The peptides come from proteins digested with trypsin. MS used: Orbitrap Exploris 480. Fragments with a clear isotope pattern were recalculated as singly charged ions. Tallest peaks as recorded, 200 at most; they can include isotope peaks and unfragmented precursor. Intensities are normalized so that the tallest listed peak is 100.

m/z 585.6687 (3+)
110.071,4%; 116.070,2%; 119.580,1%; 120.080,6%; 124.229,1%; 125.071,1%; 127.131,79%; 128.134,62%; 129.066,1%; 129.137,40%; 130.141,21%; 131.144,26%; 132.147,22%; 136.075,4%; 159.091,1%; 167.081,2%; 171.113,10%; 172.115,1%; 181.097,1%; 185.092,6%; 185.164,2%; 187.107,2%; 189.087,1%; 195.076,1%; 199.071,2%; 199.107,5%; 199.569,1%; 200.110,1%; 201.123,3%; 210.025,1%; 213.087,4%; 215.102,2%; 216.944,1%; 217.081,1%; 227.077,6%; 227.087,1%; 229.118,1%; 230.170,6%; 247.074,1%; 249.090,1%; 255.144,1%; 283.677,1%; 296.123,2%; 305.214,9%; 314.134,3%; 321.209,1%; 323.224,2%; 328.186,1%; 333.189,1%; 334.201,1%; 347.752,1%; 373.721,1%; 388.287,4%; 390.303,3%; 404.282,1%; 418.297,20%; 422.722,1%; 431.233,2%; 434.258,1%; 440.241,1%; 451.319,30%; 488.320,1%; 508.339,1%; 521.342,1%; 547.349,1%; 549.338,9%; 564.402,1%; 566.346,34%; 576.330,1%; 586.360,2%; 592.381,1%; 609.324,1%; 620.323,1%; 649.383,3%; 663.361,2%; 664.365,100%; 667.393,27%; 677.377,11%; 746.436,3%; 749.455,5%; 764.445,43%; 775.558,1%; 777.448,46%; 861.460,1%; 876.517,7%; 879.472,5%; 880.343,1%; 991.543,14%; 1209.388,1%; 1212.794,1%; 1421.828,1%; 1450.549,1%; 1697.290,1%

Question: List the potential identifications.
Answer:
* [+304.2071]-LMDIVDPTDK[+304.2071] | 0.99

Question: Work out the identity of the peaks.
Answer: 451.319 is y1, 566.346 is y2, 283.677 is y2++, 667.393 is y3, 334.201 is y3++, 764.445 is y4, 879.472 is y5, 440.241 is y5++, 418.297 is b1, 549.338 is b2, 664.365 is b3, 777.448 is b4, 876.517 is b5, 991.543 is b6, 649.383 is y3-H2O, 746.436 is y4-H2O, 373.721 is y4-H2O++, 861.460 is y5-H2O, 431.233 is y5-H2O++, 390.303 is a1, 521.342 is a2, 749.455 is a4, 171.113 is PT-CO internal, 181.097 is PT-H2O internal, 185.092 is DP-CO internal, 187.107 is VD-CO internal, 189.087 is TD-CO internal, 199.071 is TD-H2O internal, 199.107 is PT internal, 201.123 is DI-CO internal, 213.087 is DP internal, 215.102 is VD internal, 217.081 is TD internal, 229.118 is DI internal, 247.074 is MD internal, 296.123 is DPT-H2O internal, 314.134 is DPT internal, 328.186 is DIV internal, 305.214 is whole tag, 127.131 is reporter, 128.134 is reporter, 129.137 is reporter, 130.141 is reporter, 131.144 is reporter, 132.147 is reporter, 172.115 is PT-CO internal 13C, 200.110 is PT internal 13C

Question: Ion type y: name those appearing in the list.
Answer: y1, y2, y3, y4 and y5.

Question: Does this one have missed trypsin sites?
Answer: The peptide contains none.

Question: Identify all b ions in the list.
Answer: b1, b2, b3, b4, b5 and b6.

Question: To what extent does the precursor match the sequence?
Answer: Against the calculated m/z of 585.6666, the error is +3.5 ppm.